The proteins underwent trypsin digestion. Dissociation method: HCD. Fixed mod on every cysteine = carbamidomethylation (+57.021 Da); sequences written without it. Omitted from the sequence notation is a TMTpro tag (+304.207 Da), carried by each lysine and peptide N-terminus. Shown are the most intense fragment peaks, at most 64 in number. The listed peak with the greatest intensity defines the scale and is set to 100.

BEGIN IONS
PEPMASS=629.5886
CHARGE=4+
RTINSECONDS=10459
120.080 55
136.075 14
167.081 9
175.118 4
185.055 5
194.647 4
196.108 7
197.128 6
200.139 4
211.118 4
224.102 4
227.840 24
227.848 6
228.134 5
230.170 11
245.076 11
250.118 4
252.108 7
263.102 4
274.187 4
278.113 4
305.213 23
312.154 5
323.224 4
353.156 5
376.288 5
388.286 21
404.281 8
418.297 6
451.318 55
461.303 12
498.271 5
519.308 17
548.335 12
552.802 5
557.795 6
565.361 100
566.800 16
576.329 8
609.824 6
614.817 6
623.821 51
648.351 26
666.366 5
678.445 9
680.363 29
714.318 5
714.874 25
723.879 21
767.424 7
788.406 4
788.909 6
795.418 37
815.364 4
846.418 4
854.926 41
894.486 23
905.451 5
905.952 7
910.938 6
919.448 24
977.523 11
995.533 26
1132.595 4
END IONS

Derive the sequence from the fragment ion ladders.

The precursor sits at m/z 629.5886 with charge 4+, so the neutral mass is 2514.325 Da.

The y ions, taken from the C-terminus, build up from water plus a proton (19.018):
y1 451.318: +432.300 = K(+304.21)
y2 565.361: +114.043 = N
y3 678.445: +113.084 = L/I
Subtracting the last y ion from MH+: 1836.89 = an unresolved gap

b series (read from the N-terminus; start 1.007, a proton):
b1 404.281: +403.274 = V with the terminal +304.21
b2 519.308: +115.027 = D
b3 648.351: +129.043 = E
b4 795.418: +147.067 = F
b5 894.486: +99.068 = V
b6 995.533: +101.047 = T
b7 1132.595: +137.062 = H

Joining the ladders at b 1132.595 and y 678.445: 705.30 = an unresolved gap

These singly charged ions give only part of the sequence: VDEFVTH{705.30}LNK. L = Leu or Ile.

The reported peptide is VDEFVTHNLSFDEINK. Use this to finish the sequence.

The gap of 705.30 is NLSFDE, calculated 705.297.
Its calculated mass is 2514.325 Da, and the precursor gives 2514.325.

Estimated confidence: confident
Peak annotations: 451.318 (y1); 565.361 (y2); 678.445 (y3); 404.281 (b1); 519.308 (b2); 648.351 (b3); 795.418 (b4); 894.486 (b5); 995.533 (b6); 1132.595 (b7); 566.800 (b7++); 623.821 (b8++); 680.363 (b9++); 723.879 (b10++); 854.926 (b12++); 919.448 (b13++); 548.335 (y2-NH3); 977.523 (b6-H2O); 557.795 (b7-H2O++); 614.817 (b8-H2O++); 714.874 (b10-H2O++); 788.406 (b11-H2O++); 846.418 (b12-NH3++); 910.938 (b13-NH3++); 376.288 (a1); 767.424 (a4); 200.139 (int NL-CO); 228.134 (int NL); 245.076 (int DE); 252.108 (int HN); 263.102 (int FD); 353.156 (int THN); 120.080 (Imm-F); 305.213 (whole tag); 788.909 (b11-H2O++ iso1)